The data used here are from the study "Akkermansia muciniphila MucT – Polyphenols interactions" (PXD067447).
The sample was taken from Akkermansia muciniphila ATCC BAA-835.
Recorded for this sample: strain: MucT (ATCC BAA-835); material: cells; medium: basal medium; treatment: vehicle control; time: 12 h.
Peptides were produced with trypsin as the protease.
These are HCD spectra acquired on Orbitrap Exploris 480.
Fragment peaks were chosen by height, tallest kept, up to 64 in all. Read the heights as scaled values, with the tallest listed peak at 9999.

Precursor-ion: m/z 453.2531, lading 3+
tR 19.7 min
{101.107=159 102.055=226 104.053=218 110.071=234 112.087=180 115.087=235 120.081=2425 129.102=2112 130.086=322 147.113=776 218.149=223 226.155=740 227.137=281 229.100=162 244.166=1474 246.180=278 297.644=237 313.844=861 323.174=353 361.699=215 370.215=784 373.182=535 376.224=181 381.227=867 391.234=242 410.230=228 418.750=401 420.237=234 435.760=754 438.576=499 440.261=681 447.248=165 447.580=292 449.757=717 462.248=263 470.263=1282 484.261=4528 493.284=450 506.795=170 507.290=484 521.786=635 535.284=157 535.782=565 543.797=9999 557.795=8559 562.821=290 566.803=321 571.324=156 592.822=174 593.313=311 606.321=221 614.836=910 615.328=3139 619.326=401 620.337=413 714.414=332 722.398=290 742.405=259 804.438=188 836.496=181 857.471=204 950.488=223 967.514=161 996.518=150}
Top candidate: TDRPLRPMFPK, probability 0.99
Theoretical neutral mass: 1356.7336 Da | Precursor error: +2.8 ppm | Share of listed intensity explained: 52% | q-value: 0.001 | Protein match: Polyribonucleotide nucleotidyltransferase (pnp, B2UNA9) | Protein positions: 94-104 | Protein's organism: Akkermansia muciniphila | Measured neutral mass: 1356.737 Da | Cleavage: one end was not made by the enzyme
Fragment matches:
101.11 imm. K
104.05 imm. M
112.09 imm. R-NH3
120.08 imm. F
129.10 y1-H2O+
130.09 y1-NH3+
147.11 y1+
226.16 y2-H2O+
227.14 y2-NH3+
229.10 internal PM
244.17 y2+
361.70 b6-NH3++
370.22 b6++
373.18 b3+
381.23 y9+++
391.23 y3+
410.23 b7-NH3++
447.25 parent-H2O+++
447.58 parent-NH3+++
484.26 b8++
493.28 y8++
557.80 b9++
562.82 y9-NH3++
606.32 b10++
619.33 y5+
620.34 y10-NH3++
722.40 b6-NH3+
742.41 internal PLRPMF
950.49 b8-NH3+
967.51 b8+